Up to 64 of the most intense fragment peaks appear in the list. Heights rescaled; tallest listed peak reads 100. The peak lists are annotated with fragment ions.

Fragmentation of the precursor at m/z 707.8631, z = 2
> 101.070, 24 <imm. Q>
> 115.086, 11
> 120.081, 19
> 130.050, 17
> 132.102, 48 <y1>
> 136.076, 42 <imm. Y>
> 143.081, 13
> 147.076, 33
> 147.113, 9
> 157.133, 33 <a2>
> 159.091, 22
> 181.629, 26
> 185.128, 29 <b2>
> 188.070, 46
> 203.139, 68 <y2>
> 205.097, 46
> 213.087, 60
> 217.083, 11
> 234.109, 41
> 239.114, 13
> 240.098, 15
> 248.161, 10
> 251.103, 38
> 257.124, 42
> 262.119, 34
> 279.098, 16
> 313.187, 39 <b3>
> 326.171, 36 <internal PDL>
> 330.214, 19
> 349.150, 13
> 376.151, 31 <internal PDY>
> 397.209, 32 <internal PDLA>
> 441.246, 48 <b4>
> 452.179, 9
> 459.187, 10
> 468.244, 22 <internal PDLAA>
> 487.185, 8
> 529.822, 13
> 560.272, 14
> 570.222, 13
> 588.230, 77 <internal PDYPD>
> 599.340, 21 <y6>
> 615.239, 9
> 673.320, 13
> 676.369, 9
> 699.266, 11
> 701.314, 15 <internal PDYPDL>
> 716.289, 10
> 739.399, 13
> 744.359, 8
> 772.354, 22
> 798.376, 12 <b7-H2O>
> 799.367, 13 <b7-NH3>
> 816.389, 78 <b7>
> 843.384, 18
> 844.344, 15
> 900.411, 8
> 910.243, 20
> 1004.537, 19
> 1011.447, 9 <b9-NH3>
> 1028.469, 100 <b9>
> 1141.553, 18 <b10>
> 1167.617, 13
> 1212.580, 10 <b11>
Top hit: ALQQPDYPDLAAL
Assignment confidence: 0.99
Other possibilities: none
PTMs: none
Molecular formula: C64H99N15O21
Precursor mass error: -1.7 ppm
Intensity explained: 50%
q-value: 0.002
Order taken from the database: A1-L2, P5-Y7, P8-D9

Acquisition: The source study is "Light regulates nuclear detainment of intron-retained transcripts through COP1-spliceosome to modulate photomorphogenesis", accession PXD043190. The sample originates from Arabidopsis thaliana. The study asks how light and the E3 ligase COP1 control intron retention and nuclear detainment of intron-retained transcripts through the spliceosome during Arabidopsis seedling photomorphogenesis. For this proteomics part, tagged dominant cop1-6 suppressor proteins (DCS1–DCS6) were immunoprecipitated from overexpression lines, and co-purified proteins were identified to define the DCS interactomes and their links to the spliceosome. Digestion protease: trypsin. MS instrument: Orbitrap Fusion | fragmentation: HCD.